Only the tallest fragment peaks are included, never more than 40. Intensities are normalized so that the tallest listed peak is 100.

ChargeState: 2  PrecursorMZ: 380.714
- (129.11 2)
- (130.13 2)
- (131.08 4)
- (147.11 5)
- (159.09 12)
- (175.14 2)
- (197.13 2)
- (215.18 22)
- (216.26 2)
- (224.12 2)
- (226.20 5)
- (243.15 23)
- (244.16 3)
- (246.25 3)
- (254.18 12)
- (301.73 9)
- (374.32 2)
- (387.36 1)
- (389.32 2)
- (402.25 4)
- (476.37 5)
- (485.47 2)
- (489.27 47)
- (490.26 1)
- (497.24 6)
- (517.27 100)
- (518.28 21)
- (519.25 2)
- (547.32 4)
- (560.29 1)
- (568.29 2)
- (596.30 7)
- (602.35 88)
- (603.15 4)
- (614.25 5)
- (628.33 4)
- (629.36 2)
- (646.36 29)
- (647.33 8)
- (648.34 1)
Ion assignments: 129.11 is y1-H2O, 131.08 is a2, 147.11 is y1, 159.09 is b2, 246.25 is y2, 254.18 is b3-H2O, 301.73 is y6++, 374.32 is y4, 489.27 is y5, 490.26 is y5 13C, 497.24 is b6-H2O, 596.30 is b7-H2O, 602.35 is y6, 603.15 is y6 13C, 614.25 is b7
Candidate sequences:
1. GTLDGAVK (prob. 0.99)
Intensity explained: 45%
Backbone bonds with an ion: 5 of 7
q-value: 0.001
From protein: Thioredoxin reductase (trxB, Q6MQT7)
Protein positions: 223-230
Order taken from the database: G1-T2, G5-A6

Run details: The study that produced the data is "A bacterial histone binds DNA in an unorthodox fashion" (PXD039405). Digestion: trypsin. How were the ions fragmented? By CID. The fragment scans are low resolution (about ±0.5 m/z).